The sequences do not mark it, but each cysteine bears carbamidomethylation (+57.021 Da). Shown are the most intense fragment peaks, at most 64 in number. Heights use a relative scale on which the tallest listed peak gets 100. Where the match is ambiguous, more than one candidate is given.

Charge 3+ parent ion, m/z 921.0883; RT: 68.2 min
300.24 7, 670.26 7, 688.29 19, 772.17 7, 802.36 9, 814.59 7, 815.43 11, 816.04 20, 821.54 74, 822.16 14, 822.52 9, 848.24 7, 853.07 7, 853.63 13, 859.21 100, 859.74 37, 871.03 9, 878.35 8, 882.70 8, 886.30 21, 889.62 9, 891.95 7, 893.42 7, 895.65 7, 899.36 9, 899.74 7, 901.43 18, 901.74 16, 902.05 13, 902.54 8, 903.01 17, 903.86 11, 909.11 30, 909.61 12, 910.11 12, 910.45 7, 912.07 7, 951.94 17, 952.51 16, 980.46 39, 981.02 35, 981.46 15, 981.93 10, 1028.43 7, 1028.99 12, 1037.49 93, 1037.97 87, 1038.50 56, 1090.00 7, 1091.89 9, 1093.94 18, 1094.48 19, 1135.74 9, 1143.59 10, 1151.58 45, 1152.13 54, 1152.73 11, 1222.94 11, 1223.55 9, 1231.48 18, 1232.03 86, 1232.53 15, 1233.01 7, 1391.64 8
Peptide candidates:
#1 GEICDINGTCVDAAEDEFFRLTTK - 90%
Matched intensity: 42% | Bonds covered: 8 of 23
Marked peaks:
* 859.21 = b8 or y22^3+
* 1037.49 = y18^2+
* 1232.03 = y21^2+
* 821.54 = y14^2+ or y21^3+
* 1151.58 = y20^2+
* 980.46 = y17^2+
* 1094.48 = y19^2+
* 688.29 = b6
* 901.43 = y15^2+
* 951.94 = y16^2+
* 802.36 = b7
* 670.26 = b6-H2O
* 300.24 = b3
* 1028.43 = y18-H2O^2+
* 772.17 = y13^2+

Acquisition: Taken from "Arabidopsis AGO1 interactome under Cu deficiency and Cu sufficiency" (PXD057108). The sample originates from Arabidopsis thaliana. The sample: strain: Col-0; material: seedlings; time: 12 days growth; extract: Strep-Tactin affinity purification of TST-AGO1 complexes. Proteolysis was carried out with trypsin. MS/MS on Orbitrap Fusion, fragmentation by CID. Fragment masses are of low resolution, good to about 0.5 m/z.